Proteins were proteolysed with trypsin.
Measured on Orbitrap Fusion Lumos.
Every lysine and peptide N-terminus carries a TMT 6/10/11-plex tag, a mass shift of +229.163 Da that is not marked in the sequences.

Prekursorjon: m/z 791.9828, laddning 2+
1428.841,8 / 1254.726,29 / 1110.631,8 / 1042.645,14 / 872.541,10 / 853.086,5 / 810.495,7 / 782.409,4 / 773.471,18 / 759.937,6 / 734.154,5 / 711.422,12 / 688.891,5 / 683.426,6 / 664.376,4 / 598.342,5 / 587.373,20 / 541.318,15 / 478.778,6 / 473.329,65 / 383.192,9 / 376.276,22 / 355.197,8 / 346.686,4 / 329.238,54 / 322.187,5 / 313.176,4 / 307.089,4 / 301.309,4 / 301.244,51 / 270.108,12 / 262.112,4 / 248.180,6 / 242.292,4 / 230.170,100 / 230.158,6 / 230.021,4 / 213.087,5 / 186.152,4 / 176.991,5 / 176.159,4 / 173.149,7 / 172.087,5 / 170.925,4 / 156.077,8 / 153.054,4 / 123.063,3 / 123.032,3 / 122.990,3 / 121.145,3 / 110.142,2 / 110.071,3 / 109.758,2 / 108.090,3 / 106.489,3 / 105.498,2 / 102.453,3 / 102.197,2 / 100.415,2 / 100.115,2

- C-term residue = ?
  K = lysine.

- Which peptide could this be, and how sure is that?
  VPDGIVSVNPK
ID confidence: confident

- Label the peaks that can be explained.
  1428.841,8 unassigned / 1254.726,29 y10 / 1110.631,8 b9 / 1042.645,14 y8 / 872.541,10 y6 / 853.086,5 unassigned / 810.495,7 b6 / 782.409,4 unassigned / 773.471,18 y5 / 759.937,6 unassigned / 734.154,5 unassigned / 711.422,12 b5 / 688.891,5 unassigned / 683.426,6 a5 / 664.376,4 unassigned / 598.342,5 b4 / 587.373,20 y3 / 541.318,15 b3 / 478.778,6 unassigned / 473.329,65 y2 / 383.192,9 int PDGI / 376.276,22 y1 / 355.197,8 unassigned / 346.686,4 unassigned / 329.238,54 b1 / 322.187,5 unassigned / 313.176,4 unassigned / 307.089,4 unassigned / 301.309,4 unassigned / 301.244,51 a1 / 270.108,12 int PDG / 262.112,4 unassigned / 248.180,6 unassigned / 242.292,4 unassigned / 230.170,100 cleaved tag / 230.158,6 unassigned / 230.021,4 unassigned / 213.087,5 int PD / 186.152,4 unassigned / 176.991,5 unassigned / 176.159,4 unassigned / 173.149,7 unassigned / 172.087,5 unassigned / 170.925,4 unassigned / 156.077,8 unassigned / 153.054,4 unassigned / 123.063,3 unassigned / 123.032,3 unassigned / 122.990,3 unassigned / 121.145,3 unassigned / 110.142,2 unassigned / 110.071,3 unassigned / 109.758,2 unassigned / 108.090,3 unassigned / 106.489,3 unassigned / 105.498,2 unassigned / 102.453,3 unassigned / 102.197,2 unassigned / 100.415,2 unassigned / 100.115,2 unassigned

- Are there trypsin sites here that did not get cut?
  None.